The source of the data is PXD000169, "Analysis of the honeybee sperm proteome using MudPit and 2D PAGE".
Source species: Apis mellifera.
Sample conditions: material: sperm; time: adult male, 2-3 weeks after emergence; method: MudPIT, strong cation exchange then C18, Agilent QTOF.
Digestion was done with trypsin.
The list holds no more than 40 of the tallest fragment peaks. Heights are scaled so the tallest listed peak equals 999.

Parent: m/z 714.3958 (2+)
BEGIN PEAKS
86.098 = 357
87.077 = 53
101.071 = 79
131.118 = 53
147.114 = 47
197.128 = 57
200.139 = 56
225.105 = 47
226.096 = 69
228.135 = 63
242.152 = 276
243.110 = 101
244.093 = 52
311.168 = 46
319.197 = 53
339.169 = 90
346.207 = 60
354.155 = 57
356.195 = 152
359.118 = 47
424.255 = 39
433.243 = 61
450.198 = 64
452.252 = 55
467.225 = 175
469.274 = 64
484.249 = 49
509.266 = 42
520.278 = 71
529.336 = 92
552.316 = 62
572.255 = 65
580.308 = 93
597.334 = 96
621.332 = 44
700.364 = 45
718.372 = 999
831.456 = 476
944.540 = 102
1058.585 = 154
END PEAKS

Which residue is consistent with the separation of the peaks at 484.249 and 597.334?
For a gap of 113.085, the match is leucine or isoleucine (L/I), with residue mass 113.084.

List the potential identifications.
#1 GALQNIIPTSSGAAK [0.99]

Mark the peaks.
718.372 y8
831.456 y9
86.098 immonium L/I
242.152 b3
467.225 b5-NH3
1058.585 y11
356.195 int LQN
944.540 y10
243.110 int QN
597.334 b6
580.308 b6-NH3
101.071 a2
520.278 y6
469.274 int LQNI
228.135 int NI
433.243 y5
346.207 y4
200.139 y2-H2O
484.249 b5
147.114 y1
311.168 y7++
700.364 y8-H2O
621.332 y7

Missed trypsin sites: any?
No missed cleavages.